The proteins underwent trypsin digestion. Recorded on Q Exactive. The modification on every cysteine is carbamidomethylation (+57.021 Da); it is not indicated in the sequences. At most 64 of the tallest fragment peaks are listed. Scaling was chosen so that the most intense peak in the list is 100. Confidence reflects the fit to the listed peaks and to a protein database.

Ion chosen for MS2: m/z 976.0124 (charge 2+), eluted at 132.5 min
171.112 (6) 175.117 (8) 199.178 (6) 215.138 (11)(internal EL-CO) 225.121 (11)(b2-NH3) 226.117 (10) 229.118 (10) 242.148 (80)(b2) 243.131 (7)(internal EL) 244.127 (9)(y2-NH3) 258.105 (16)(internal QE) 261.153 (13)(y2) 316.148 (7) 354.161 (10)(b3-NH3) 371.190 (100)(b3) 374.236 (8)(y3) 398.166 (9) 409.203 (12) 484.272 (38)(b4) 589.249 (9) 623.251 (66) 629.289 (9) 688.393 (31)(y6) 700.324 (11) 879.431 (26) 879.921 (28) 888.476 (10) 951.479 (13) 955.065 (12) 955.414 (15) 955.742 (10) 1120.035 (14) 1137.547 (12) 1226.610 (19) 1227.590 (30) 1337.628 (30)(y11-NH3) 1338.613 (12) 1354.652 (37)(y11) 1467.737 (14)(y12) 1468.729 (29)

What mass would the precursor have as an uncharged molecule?
1950.010 Da. Working: subtract the proton mass 1.00728 from the m/z, then multiply by 2.

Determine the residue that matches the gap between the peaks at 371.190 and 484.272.
Difference 113.082, in line with leucine or isoleucine (L/I) (residue mass 113.084).

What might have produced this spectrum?
IQELLQEFFDGKELNK (prob. 0.99)

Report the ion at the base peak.
m/z: 371.190 | Ion: b3 | Description: the first 3 residues (IQE), charge 1+